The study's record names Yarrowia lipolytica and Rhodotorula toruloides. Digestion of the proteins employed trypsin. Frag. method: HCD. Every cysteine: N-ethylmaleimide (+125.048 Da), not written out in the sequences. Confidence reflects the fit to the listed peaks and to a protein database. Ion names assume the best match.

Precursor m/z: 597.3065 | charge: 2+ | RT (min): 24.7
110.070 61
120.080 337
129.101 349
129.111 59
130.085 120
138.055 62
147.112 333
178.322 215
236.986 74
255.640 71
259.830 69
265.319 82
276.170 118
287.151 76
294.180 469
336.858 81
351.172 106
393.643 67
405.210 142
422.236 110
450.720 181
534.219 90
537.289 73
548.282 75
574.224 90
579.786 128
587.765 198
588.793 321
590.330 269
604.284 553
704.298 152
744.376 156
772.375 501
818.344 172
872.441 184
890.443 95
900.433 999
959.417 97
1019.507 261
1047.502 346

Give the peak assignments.
immonium F at 120.080; y1-18 at 129.101; y1-17 at 130.085; y1 at 147.112; y2-18 at 276.170; b2-17 at 287.151; y2 at 294.180; b6^2 at 351.172; y3-17 at 405.210; y3 at 422.236; b8^2 at 450.720; precursor-17^2 at 588.793; y5 at 590.330; b5 at 604.284; a7 at 744.376; b7 at 772.375; a8 at 872.441; y8 at 890.443; b8 at 900.433; a9 at 1019.507; b9 at 1047.502

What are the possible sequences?
#1 FRGNEPAQFK (prob. 0.99)